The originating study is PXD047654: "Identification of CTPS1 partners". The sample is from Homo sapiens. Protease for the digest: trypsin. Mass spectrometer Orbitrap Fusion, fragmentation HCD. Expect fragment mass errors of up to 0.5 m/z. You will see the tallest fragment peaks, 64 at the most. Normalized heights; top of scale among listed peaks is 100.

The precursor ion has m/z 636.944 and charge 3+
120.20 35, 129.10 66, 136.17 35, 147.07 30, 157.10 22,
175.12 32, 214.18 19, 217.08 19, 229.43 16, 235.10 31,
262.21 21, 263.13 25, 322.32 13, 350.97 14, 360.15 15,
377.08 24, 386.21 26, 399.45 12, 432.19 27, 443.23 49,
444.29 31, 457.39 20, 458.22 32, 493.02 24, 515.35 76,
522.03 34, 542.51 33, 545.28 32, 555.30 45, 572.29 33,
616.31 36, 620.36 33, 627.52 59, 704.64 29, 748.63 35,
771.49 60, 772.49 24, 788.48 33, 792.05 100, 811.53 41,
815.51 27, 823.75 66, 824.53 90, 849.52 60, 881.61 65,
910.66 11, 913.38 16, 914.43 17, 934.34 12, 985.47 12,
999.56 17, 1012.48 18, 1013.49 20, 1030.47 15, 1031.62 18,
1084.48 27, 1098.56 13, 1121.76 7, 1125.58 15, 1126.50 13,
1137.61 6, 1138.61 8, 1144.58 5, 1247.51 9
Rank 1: FDSSDRSAW(diox)YM(ox)GPVSR
ID confidence: 85%
Modifications: dioxidation on W9 and oxidation on M11
Theoretical neutral mass: 1907.8108 Da
From protein: Crk-like protein (CRKL, P46109)
Species: Homo sapiens
Fragment ions:
120.20 35 Imm-F, 129.10 66 unassigned, 136.17 35 Imm-Y, 147.07 30 unassigned, 157.10 22 y1-H2O+,
175.12 32 y1+, 214.18 19 unassigned, 217.08 19 unassigned, 229.43 16 unassigned, 235.10 31 a2+,
262.21 21 y2+, 263.13 25 b2+, 322.32 13 unassigned, 350.97 14 unassigned, 360.15 15 unassigned,
377.08 24 unassigned, 386.21 26 unassigned, 399.45 12 unassigned, 432.19 27 unassigned, 443.23 49 unassigned,
444.29 31 unassigned, 457.39 20 unassigned, 458.22 32 y4+, 493.02 24 unassigned, 515.35 76 y5+,
522.03 34 y8++, 542.51 33 b9++, 545.28 32 unassigned, 555.30 45 unassigned, 572.29 33 unassigned,
616.31 36 unassigned, 620.36 33 unassigned, 627.52 59 unassigned, 704.64 29 unassigned, 748.63 35 unassigned,
771.49 60 unassigned, 772.49 24 unassigned, 788.48 33 unassigned, 792.05 100 unassigned, 811.53 41 unassigned,
815.51 27 unassigned, 823.75 66 y14++, 824.53 90 b14++, 849.52 60 unassigned, 881.61 65 y15++,
910.66 11 unassigned, 913.38 16 unassigned, 914.43 17 unassigned, 934.34 12 unassigned, 985.47 12 unassigned,
999.56 17 unassigned, 1012.48 18 unassigned, 1013.49 20 unassigned, 1030.47 15 unassigned, 1031.62 18 unassigned,
1084.48 27 b9+, 1098.56 13 unassigned, 1121.76 7 unassigned, 1125.58 15 unassigned, 1126.50 13 unassigned,
1137.61 6 unassigned, 1138.61 8 unassigned, 1144.58 5 unassigned, 1247.51 9 b10+